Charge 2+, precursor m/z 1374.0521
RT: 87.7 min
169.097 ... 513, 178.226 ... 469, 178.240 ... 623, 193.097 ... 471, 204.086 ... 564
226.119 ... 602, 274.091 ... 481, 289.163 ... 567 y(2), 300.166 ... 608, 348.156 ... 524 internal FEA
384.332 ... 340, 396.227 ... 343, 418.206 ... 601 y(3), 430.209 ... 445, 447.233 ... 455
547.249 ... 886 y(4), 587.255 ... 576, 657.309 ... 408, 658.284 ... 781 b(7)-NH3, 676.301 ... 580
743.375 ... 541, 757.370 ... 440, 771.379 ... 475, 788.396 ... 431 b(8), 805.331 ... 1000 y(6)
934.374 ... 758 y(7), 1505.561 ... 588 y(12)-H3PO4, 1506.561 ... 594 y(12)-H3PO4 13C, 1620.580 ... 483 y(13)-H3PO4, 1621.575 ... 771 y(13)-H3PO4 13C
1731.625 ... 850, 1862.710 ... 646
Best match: GGNVFEALIQDDS[+79.9663]EEEEEEEENR (90%)
Modifications: phosphorylation on S13
Formula: C108H164N29O53P
Monoisotopic mass: 2746.0767 Da
Mass error: +4.7 ppm
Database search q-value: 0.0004
From protein: ATP-binding cassette sub-family F member 1 (Abcf1, Q6P542)
Residues: 126-148
Taxon: Mus musculus
Stretches of unproven order: G1-L8, I9-E16, N22-R23

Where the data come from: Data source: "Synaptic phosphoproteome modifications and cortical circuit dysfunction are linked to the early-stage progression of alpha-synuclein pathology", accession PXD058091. Species of origin: Mus musculus. Sample conditions: strain: C57; material: sensorimotor cortex homogenate; treatment: monomeric alpha-synuclein (control); time: 3 months post-injection; extract: phosphopeptide enrichment (PolyMAC). Digestion was done with trypsin. Tandem mass spectra were obtained on Orbitrap Fusion Lumos by means of HCD fragmentation.